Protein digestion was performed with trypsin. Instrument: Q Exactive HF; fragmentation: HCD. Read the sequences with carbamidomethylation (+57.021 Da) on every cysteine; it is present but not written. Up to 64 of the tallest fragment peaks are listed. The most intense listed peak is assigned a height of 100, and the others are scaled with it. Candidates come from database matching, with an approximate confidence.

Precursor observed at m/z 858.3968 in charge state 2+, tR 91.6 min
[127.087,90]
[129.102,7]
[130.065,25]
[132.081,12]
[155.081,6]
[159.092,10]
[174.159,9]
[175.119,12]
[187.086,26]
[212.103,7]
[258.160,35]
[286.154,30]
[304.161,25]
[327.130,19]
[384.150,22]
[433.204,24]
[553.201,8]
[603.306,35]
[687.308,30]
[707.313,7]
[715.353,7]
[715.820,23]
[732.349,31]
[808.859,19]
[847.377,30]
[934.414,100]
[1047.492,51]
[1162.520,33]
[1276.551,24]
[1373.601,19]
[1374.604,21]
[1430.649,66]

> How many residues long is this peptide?
A total of 15 residues.

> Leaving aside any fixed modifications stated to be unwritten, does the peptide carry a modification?
No, there is none to report.

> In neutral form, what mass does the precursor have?
By the relation M = (m/z − 1.00728) × 2, M is 1714.779 Da.

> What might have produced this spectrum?
1. VWGPNDLSDEGIEER (99%)

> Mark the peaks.
- internal-GP-28, 127.087
- internal-GP, 155.081
- immonium W, 159.092
- y1, 175.119
- internal-PN, 212.103
- a2, 258.160
- b2, 286.154
- y2, 304.161
- internal-PND, 327.130
- internal-GPND, 384.150
- y3, 433.204
- y5, 603.306
- y12^2+, 687.308
- y13-17^2+, 707.313
- y13^2+, 715.820
- y6, 732.349
- y14^2+, 808.859
- y7, 847.377
- y8, 934.414
- y9, 1047.492
- y10, 1162.520
- y11, 1276.551
- y12, 1373.601
- y12 13C, 1374.604
- y13, 1430.649